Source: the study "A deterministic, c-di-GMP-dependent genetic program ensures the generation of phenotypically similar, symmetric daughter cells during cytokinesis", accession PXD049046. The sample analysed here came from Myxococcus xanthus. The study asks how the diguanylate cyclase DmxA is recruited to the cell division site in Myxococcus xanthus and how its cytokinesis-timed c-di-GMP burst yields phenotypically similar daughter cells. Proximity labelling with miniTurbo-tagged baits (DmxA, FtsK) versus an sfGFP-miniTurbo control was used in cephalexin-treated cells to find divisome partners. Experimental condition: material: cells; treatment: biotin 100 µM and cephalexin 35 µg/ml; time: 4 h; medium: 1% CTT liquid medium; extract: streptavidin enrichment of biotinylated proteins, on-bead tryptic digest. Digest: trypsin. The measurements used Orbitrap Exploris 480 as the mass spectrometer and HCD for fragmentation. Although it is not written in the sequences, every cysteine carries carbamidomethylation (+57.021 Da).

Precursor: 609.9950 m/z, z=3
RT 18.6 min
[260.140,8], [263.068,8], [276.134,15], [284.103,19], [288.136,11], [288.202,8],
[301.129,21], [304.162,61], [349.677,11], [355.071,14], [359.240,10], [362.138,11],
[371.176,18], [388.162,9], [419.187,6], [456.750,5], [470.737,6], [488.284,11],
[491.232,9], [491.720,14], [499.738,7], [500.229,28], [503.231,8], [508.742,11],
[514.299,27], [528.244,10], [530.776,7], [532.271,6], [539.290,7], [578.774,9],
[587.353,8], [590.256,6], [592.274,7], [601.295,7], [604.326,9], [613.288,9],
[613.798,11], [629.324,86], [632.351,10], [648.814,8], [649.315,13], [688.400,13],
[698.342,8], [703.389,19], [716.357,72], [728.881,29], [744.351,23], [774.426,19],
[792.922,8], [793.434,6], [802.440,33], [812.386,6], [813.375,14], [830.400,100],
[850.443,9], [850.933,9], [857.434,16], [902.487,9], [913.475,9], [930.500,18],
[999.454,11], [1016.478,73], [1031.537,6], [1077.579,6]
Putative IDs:
#1 KDKPAILFEGEPGDRR, probability 60%
Fragment annotation:
mz,ion
728.881,y13(2+)
850.443,y15(2+)
604.326,p-NH3(3+)
792.922,y14(2+)
Another precursor seems to contribute: TTWNSPLDER [z=2] - y2 304.162, y3 419.187, y4 532.271, b5 590.256, y5 629.324, y6 716.357, y7 830.400, y8 1016.478